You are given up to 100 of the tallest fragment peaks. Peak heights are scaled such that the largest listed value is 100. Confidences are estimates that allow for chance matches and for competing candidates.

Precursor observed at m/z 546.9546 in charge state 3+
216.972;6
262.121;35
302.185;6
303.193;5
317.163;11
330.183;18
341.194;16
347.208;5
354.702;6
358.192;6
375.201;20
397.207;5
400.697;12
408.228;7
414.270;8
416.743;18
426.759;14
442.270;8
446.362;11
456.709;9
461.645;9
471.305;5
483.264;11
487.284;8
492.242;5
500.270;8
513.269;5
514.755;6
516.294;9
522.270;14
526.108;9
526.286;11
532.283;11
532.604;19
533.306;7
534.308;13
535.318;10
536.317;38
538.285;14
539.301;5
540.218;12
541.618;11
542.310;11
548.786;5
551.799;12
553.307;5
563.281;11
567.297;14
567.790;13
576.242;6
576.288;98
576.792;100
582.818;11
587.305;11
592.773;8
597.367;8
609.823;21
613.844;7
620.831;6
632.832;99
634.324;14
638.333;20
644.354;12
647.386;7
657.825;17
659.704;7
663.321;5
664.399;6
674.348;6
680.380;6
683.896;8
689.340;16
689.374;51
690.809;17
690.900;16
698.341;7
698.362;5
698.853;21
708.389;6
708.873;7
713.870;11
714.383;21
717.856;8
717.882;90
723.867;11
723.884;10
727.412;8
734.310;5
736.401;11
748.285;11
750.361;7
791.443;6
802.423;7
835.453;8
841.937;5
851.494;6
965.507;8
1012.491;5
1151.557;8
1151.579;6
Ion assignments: y4+ = 536.317, y8+ = 965.507, y8++ = 483.264, y10+ +GE = 1151.579, y10++ = 576.288, y11++ +L = 632.832, y12++ +L = 689.374, y13++ +G = 717.882, b2+ +(+57.02)-FG = 262.121, b3+ +L = 375.201, b6+ +LGE = 674.348, y5-NH3+ = 647.386, y7-H2O++ = 416.743, y12-H2O++ = 680.380, y13-H2O++ = 708.873, b13-H2O++ = 723.867, a3+ = 347.208, y10++ isotope = 576.792
Match: (+57.02)-FGLLGEDGEKTFLR, 35%; alternatively other, 65%

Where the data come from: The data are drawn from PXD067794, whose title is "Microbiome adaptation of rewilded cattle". The sample was prepared from Bos taurus. Sample conditions: material: feces; setting: rewilded free-ranging herd, forest and coastal foraging; extract: microbial cell protein, in-gel tryptic digest. The proteins were cleaved with trypsin. For these measurements the instrument was timsTOF Pro.